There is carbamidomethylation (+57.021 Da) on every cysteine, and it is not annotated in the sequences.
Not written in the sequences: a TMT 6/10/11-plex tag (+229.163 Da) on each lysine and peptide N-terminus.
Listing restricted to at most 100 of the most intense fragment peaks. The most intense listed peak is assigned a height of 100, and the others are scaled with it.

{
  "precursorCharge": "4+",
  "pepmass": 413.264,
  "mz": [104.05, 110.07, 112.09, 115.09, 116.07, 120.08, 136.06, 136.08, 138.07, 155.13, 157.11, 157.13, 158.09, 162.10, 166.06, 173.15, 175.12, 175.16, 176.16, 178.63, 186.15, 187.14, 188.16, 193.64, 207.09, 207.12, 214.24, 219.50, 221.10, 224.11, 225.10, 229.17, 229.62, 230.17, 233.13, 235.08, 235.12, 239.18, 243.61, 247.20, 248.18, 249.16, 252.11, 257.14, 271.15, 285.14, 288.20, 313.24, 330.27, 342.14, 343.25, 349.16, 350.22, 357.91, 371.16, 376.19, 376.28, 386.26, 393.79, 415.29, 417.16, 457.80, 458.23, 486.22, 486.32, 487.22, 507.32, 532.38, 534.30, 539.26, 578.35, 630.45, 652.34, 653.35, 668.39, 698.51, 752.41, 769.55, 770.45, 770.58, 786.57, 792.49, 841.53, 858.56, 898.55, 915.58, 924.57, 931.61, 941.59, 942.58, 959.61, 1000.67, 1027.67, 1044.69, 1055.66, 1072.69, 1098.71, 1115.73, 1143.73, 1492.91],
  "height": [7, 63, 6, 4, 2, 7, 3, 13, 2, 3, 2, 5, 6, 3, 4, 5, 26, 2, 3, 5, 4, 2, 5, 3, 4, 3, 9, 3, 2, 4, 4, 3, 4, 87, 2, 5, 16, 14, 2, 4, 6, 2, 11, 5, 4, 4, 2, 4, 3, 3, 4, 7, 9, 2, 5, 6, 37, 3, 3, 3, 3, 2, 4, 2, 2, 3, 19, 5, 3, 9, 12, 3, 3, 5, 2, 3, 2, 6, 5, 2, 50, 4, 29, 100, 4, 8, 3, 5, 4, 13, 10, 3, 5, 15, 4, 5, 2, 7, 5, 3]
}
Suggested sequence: RKDTLAMK (confident)
Modified residues: only the fixed ones
Formula: C64[13C]12H135N16[15N]3O18S
Monoisotopic mass: 1649.0267 Da
Share of listed intensity explained: 44%
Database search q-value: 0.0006
From protein: Phosphatase and actin regulator 4 (PHACTR4, Q8IZ21)
Location: 544-551
Organism: Homo sapiens
Residues the ladder does not order: K2-D3
Assigned peaks: y1 376.28, y2 507.32, y3 578.35, y5 792.49, b1^2+ 193.64, b3 858.56, b4 959.61, b5 1072.69, b6 1143.73, b3-NH3 841.53, b4-H2O 941.59, b4-NH3 942.58, b5-NH3 1055.66, a4 931.61, a5 1044.69, a6 1115.73, immonium M 104.05, immonium R-NH3 112.09, cleaved tag 230.17

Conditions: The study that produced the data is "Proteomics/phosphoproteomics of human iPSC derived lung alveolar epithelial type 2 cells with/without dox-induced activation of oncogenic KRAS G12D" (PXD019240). Organism of origin: Homo sapiens. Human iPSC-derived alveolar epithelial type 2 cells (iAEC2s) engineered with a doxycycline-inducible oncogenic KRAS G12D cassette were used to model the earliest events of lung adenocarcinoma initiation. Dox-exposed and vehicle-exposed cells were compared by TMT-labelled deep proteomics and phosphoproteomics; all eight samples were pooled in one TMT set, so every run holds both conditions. Experimental condition: strain: iPSC line with NKX2-1 GFP and SFTPC tdTomato reporters; material: iPSC-derived alveolar epithelial type 2 cells; genotype: doxycycline-inducible KRAS G12D in AAVS1; extract: whole proteome; tmt mix: doxycycline vs vehicle. The digestion used trypsin. Note that the instrument was Q Exactive HF-X. The peak lists were processed by MaxQuant, which moves fragments of known charge to their 1+ m/z.